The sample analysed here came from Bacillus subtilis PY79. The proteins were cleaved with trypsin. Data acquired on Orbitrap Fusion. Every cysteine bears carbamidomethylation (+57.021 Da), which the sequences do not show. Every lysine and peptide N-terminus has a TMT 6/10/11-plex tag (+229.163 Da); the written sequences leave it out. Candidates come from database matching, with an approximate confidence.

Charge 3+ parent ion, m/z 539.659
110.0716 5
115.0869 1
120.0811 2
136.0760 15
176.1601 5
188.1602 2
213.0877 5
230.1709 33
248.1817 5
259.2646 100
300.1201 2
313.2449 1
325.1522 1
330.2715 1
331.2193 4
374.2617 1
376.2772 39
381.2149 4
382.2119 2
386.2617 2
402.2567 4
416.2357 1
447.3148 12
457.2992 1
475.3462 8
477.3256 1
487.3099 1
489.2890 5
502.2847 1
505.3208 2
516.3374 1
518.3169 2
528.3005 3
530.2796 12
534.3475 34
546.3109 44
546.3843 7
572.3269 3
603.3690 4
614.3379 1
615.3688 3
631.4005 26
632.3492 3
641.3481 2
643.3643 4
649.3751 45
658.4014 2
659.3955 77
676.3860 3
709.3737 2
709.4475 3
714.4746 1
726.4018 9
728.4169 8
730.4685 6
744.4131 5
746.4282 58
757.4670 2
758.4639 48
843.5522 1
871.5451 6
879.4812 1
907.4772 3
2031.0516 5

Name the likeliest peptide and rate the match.
TASGIVLPDSAK (secure)

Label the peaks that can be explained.
int. PD: 213.0877
whole tag: 230.1709
int. PDS: 300.1201
b1: 331.2193
a2: 374.2617
y1: 376.2772
b2: 402.2567
y2: 447.3148
b3: 489.2890
y3-H2O: 516.3374
a4: 518.3169
b4-H2O: 528.3005
y3: 534.3475
b4: 546.3109
a5: 631.4005
y4-NH3: 632.3492
y4: 649.3751
b5: 659.3955
y5-H2O: 728.4169
a6: 730.4685
y5: 746.4282
b6: 758.4639
a7: 843.5522
b7: 871.5451

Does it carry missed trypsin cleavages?
There are none.

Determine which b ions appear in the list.
b1, b2, b3, b4, b5, b6 and b7.